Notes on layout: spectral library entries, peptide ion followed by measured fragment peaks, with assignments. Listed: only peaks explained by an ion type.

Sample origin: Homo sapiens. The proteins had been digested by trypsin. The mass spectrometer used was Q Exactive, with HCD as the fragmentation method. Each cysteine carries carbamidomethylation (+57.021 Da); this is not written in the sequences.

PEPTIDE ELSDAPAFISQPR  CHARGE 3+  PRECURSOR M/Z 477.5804
101.071|4 [immonium Q]
102.055|5 [a1+]
120.081|61 [immonium F]
141.102|8 [int AP-CO]
158.092|22 [y1-NH3+]
169.097|13 [int AP]
173.128|5 [int LS-CO]
175.119|15 [y1+]
201.123|4 [int LS]
203.066|6 [int SD]
215.139|12 [a2+]
216.098|5 [int SQ]
225.123|5 [b2-H2O+]
233.164|7 [int FI-CO]
243.134|4 [b2+]
255.145|20 [y2-NH3+]
261.159|2 [int FI]
272.171|19 [y2+]
274.103|5 [int SDA]
312.155|5 [b3-H2O+]
316.166|6 [int PAF]
383.202|2 [y3-NH3+]
400.231|7 [y3+]
427.181|13 [b4-H2O+]
458.255|5 [y8++]
487.261|100 [y4+]
498.219|14 [b5-H2O+]
516.229|10 [b5+]
595.272|5 [b6-H2O+]
600.345|47 [y5+]
613.284|3 [b6+]
666.308|3 [b7-H2O+]
684.320|5 [b7+]
747.413|30 [y6+]
818.450|14 [y7+]
831.386|3 [b8+]
915.502|7 [y8+]
Match probability: 0.99

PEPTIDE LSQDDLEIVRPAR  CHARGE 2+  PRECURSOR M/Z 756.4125
101.071|10 [immonium Q]
112.087|3 [immonium R-NH3]
157.108|1 [y1-H2O+]
173.128|4 [a2+]
175.119|29 [y1+]
183.113|1 [b2-H2O+]
201.123|4 [b2+]
216.097|4 [int SQ]
243.134|1 [int LE]
244.092|3 [int QD]
326.182|4 [y3-NH3+]
331.124|2 [int SQD]
343.208|33 [y3+]
344.145|1 [int DDL]
356.234|10 [y6++]
358.160|2 [int DLE]
359.118|3 [int QDD]
420.755|4 [y7++]
444.208|4 [b4+]
446.151|4 [int SQDD]
473.187|1 [int DDLE]
477.297|100 [y8++]
482.283|15 [y4-NH3+]
499.309|5 [y4+]
525.805|3 [y9-H2O++]
526.300|4 [y9-NH3++]
534.810|75 [y9++]
541.224|4 [b5-H2O+]
559.234|8 [b5+]
581.350|17 [y5-NH3+]
583.319|2 [y10-H2O++]
583.813|1 [y10-NH3++]
592.325|5 [y10++]
598.376|5 [y5+]
644.326|1 [a6+]
647.345|3 [y11-H2O++]
647.842|8 [y11-NH3++]
654.308|1 [b6-H2O+]
656.353|12 [y11++]
672.315|2 [b6+]
691.360|1 [y12-NH3++]
694.435|16 [y6-NH3+]
699.868|20 [y12++]
711.460|9 [y6+]
747.404|38 [p-H2O++]
783.348|4 [b7-H2O+]
801.360|7 [b7+]
822.496|1 [y7-H2O+]
823.475|19 [y7-NH3+]
840.502|6 [y7+]
914.442|3 [b8+]
936.559|7 [y8-NH3+]
953.585|5 [y8+]
1051.586|8 [y9-NH3+]
1068.613|4 [y9+]
1141.616|3 [a10+]
1166.616|13 [y10-NH3+]
1169.614|17 [b10+]
1183.640|4 [y10+]
1294.675|4 [y11-NH3+]
1309.710|9 [a12+]
1337.704|16 [b12+]
1381.702|4 [y12-NH3+]
Match probability: 0.99

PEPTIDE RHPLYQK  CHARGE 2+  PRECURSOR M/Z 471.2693
101.071|24 [immonium Q]
110.071|18 [immonium H]
112.087|11 [immonium R-NH3]
129.102|100 [y1-H2O+]
130.086|38 [y1-NH3+]
136.075|36 [immonium Y]
147.113|57 [y1+]
252.656|15 [b4++]
257.161|19 [y2-H2O+]
258.145|36 [y2-NH3+]
275.171|11 [y2+]
277.140|11 [b2-NH3+]
294.167|32 [b2+]
334.187|11 [b5++]
438.236|15 [y3+]
462.756|21 [p-NH3++]
476.308|22 [a4+]
504.303|63 [b4+]
639.371|44 [a5+]
648.373|23 [y5+]
667.366|77 [b5+]
767.428|18 [a6+]
795.424|38 [b6+]
Match probability: 0.95

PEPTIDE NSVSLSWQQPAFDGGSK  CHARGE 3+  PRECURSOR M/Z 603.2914
101.071|20 [immonium Q]
120.081|16 [immonium F]
129.102|25 [y1-H2O+]
141.102|6 [int PA-CO]
147.112|8 [y1+]
159.091|31 [immonium W]
159.112|3 [int SV-CO]
169.097|7 [int PA]
173.128|4 [int SL-CO]
174.087|10 [a2+]
184.071|4 [b2-H2O+]
187.107|5 [int SV]
201.123|9 [int SL]
202.082|15 [b2+]
226.118|2 [int QP]
235.107|2 [int FD-CO]
246.124|4 [int SW-CO]
257.124|4 [int QQ]
263.103|3 [int FD]
274.119|8 [int SW]
283.139|9 [b3-H2O+]
284.123|2 [b3-NH3+]
288.154|2 [int SLS]
301.150|13 [b3+]
315.145|7 [int WQ]
348.187|16 [y4+]
370.171|6 [b4-H2O+]
388.181|4 [b4+]
389.689|17 [y8++]
402.177|4 [int SWQ]
431.192|2 [int PAFD]
444.714|6 [y9-H2O++]
463.211|10 [y5+]
483.255|4 [b5-H2O+]
508.743|2 [y10-H2O++]
570.286|5 [b6-H2O+]
588.301|5 [b6+]
610.279|15 [y6+]
681.320|13 [y7+]
760.359|6 [y8-H2O+]
778.370|100 [y8+]
888.419|4 [y9-H2O+]
889.404|19 [y9-NH3+]
906.437|7 [y9+]
1017.464|7 [y10-NH3+]
1034.489|4 [y10+]
Match probability: 0.99

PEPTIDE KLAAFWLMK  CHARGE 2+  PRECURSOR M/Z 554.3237
101.108|7 [a1+]
104.053|7 [immonium M]
120.081|4 [immonium F]
129.102|100 [y1-H2O+]
130.086|10 [y1-NH3+]
147.113|18 [y1+]
157.133|1 [int LA-CO]
159.092|14 [immonium W]
185.129|2 [int LA]
214.192|3 [a2+]
224.176|6 [b2-H2O+]
225.160|5 [b2-NH3+]
242.186|5 [b2+]
245.130|1 [int LM]
256.166|3 [int LAA]
260.142|2 [y2-H2O+]
278.153|17 [y2+]
285.229|1 [a3+]
290.150|7 [int AAF]
295.213|2 [b3-H2O+]
296.197|2 [b3-NH3+]
300.170|3 [int WL]
306.160|1 [int FW-CO]
313.223|2 [b3+]
334.155|5 [int FW]
359.204|3 [b6++]
367.234|1 [b4-NH3+]
384.261|2 [b4+]
391.237|12 [y3+]
403.234|3 [int LAAF]
405.192|7 [int AFW]
431.207|2 [int WLM]
447.239|4 [int FWL]
476.229|11 [int AAFW]
518.275|6 [int AFWL]
531.329|3 [b5+]
545.809|4 [p-NH3++]
577.316|11 [y4+]
689.413|1 [a6+]
700.380|2 [b6-NH3+]
717.407|7 [b6+]
724.384|7 [y5+]
795.420|10 [y6+]
802.496|2 [a7+]
813.466|2 [b7-NH3+]
830.491|8 [b7+]
866.458|46 [y7+]
961.534|3 [b8+]
979.542|23 [y8+]
Match probability: 0.99